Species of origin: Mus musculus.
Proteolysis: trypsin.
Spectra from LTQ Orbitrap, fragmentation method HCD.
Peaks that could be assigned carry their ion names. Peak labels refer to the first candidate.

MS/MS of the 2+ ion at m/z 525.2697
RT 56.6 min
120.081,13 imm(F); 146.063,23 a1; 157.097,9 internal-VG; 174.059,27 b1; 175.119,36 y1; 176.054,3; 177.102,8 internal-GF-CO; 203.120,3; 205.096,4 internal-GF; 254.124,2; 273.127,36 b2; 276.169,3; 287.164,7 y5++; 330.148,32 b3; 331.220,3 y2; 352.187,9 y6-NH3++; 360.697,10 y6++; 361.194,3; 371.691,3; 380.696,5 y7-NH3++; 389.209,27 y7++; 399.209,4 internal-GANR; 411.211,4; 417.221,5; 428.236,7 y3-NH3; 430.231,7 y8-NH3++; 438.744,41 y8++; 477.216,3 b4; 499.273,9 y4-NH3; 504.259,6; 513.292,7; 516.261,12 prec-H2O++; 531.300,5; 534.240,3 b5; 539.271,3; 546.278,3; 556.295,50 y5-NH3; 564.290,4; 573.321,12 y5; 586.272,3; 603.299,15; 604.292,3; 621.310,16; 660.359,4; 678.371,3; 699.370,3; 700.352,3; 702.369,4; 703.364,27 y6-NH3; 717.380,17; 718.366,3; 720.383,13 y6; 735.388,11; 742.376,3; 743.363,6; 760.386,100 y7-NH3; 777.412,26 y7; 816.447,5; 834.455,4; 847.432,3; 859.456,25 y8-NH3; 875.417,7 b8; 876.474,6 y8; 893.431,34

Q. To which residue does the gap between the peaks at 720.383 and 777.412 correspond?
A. Subtraction gives 57.029, which matches the residue mass of glycine (G) (57.021).

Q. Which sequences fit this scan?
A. [Acetyl]-MVGFGANRR, 99%

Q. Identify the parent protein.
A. Protein GOLM2 (Golm2, Q6P2L7), residues 1 to 9.

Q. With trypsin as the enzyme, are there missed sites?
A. Total missed: 1 (after R8).

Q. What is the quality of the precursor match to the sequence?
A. Expected m/z 525.2691; deviation +1.2 ppm.